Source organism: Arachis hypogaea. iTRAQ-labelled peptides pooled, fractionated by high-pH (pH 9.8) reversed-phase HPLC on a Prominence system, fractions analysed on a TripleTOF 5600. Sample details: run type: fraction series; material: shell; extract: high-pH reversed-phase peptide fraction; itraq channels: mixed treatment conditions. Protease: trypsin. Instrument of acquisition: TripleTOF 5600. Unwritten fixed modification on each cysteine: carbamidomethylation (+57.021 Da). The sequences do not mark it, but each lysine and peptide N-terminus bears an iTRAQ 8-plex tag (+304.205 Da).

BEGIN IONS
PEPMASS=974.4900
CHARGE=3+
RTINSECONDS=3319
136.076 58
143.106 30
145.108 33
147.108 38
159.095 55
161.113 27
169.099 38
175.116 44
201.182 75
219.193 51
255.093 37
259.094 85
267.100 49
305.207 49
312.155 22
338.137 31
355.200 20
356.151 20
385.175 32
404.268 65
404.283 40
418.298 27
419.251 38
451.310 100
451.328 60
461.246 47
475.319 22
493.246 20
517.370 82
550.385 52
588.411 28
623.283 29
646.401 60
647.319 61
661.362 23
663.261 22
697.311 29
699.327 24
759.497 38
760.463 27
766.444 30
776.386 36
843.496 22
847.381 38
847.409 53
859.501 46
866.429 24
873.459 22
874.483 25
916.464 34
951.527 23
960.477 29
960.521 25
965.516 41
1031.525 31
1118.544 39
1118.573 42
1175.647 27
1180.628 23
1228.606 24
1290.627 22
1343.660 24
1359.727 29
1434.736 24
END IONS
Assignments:
175.116: y1
404.283: b1
461.246: y4
517.370: b2
646.401: b3
647.319: y5
759.497: b4
847.409: y7
960.477: y8
1031.525: y9
1118.573: y10
1228.606: y11-H2O
1359.727: y12
Assignment: VIELNTEADGSEIQSALAEWTGQR (near certain, 99%)
Modified residues: only the fixed ones
Monoisotopic mass: 2920.4721 Da
Explained intensity: 24%
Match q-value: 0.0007
Organism: Arachis hypogaea
Residues whose order the peaks leave open: N5-E12, I13-Q14, A18-E19, T21-Q23